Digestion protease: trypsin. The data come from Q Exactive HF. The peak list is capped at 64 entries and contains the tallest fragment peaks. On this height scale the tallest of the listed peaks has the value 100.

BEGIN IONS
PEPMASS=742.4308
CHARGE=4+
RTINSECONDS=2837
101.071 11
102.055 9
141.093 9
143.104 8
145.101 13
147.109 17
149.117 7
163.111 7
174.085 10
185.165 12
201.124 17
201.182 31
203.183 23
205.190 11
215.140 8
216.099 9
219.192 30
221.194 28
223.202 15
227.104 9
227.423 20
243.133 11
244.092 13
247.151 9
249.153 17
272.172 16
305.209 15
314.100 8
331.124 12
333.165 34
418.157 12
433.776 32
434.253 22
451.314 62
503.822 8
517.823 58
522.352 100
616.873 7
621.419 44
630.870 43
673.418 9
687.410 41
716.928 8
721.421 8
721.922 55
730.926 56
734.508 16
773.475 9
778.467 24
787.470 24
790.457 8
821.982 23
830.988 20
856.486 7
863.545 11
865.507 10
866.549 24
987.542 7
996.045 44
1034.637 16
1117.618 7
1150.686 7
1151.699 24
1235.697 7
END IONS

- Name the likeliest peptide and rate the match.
  (+304.21)-EK(+304.21)PAPELSLSSQDLELVAK(+304.21) - near certain

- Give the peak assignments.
  101.071	Imm-Q
102.055	Imm-E
243.133	int(EL)
244.092	int(QD)
305.209	whole tag
331.124	int(SQD)
418.157	int(SSQD)
433.776	b2^2
434.253	b1
451.314	y1
517.823	b4^2
522.352	y2
621.419	y3
630.870	b6^2
687.410	b7^2
721.922	b8-H2O^2
730.926	b8^2
734.508	y4
778.467	b9-H2O^2
787.470	b9^2
821.982	b10-H2O^2
830.988	b10^2
863.545	y5
866.549	b2
996.045	b13^2
1034.637	b4

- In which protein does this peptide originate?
  DNA fragmentation factor subunit alpha (A0A8C2S077), residues 291 to 309 (not unique: other genes encoding it, 1).

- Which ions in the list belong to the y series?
  y1, y2, y3, y4 and y5.